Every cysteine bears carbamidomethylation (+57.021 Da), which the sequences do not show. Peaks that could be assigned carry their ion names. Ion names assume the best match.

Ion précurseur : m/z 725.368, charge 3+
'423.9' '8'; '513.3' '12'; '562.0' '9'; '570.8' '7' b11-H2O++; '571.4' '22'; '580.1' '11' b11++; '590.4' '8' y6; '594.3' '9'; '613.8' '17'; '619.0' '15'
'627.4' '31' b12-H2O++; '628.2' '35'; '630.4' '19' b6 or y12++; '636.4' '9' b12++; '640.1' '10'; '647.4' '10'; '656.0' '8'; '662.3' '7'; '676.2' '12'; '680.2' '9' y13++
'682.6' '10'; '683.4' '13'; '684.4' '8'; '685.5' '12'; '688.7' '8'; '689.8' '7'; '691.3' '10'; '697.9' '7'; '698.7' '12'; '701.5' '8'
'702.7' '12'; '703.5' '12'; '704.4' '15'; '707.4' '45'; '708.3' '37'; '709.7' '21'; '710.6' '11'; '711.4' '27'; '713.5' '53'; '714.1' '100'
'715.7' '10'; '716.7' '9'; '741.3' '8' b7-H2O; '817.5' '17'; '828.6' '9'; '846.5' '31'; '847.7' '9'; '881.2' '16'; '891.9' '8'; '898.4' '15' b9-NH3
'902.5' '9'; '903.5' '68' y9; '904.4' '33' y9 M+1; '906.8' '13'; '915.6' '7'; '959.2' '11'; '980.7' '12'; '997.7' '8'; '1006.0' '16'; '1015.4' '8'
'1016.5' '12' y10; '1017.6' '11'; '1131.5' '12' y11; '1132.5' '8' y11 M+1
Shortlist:
1. QSSAKQEGVKDLPSESSAPTK, fairly confident
Formula: C90H152N26O36
Monoisotopic mass: 2173.0863 Da
Share of listed intensity explained: 24%
Protein: PDZ domain-containing protein 8 (Pdzd8, B9EJ80)
Position in protein: 643-663
Species: Mus musculus

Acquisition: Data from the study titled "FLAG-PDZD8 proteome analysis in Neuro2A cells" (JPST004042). Organism(s): Mus musculus. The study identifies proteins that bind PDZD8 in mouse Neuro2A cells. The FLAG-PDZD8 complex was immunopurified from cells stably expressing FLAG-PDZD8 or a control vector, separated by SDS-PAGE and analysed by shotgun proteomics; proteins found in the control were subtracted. Conditions of this sample: strain: Neuro2A; material: cells; extract: anti-FLAG immunoprecipitate, SDS-PAGE separated. The proteins underwent trypsin digestion. Tandem mass spectra were obtained on LTQ Orbitrap. Fragment tolerance: 0.5 m/z.